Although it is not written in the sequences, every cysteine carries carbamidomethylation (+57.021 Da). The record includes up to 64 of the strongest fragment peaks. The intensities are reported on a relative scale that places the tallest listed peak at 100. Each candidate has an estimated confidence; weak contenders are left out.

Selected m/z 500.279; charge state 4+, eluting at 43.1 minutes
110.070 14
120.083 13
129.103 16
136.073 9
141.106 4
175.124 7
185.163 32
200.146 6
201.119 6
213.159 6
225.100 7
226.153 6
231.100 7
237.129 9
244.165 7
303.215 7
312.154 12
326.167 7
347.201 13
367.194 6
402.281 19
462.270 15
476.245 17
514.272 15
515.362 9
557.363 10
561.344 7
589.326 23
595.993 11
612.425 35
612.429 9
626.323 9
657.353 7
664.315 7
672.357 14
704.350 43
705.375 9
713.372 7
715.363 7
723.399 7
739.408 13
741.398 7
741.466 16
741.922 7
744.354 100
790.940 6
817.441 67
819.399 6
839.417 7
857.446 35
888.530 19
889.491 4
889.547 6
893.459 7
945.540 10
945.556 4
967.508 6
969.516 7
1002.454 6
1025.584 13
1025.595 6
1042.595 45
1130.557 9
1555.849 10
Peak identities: y_3 = 347.201; y_4 = 476.245; y_5 = 589.326; y_6 = 704.350; y_7 = 817.441; y_8 = 945.540; y_9 = 1042.595; y_11++ = 657.353; y_13 = 1555.849; y_15++ = 893.459; y_15+++ = 595.993; b_2 = 213.159; b_12++ = 705.375; y_12-NH3++ = 713.372; a_2 = 185.163
Proposed peptides:
1. VLTEIERDPKLDLEATR, almost certain
Modified residues: none; Calculated monoisotopic mass: 1997.0793 Da; Explained intensity: 35%; Bonds covered: 10 of 16; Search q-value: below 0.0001; From protein: Envoplakin-like (LOC109101405, A0A9Q9WRE8); Position in protein: 666-682; Species: Cyprinus carpio; Order taken from the database: V1-L2, T3-E4, I5-E6, R7-D8, A15-R17

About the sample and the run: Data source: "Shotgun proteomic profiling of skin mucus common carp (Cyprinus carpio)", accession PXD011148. Sample from Cyprinus carpio. Sample conditions: material: skin mucus; treatment: Ichthyophthirius multifiliis exposure by cohabitation; time: 9 days post-exposure; group: exposed 9 days. Digestion: trypsin. Instrument = TripleTOF 5600.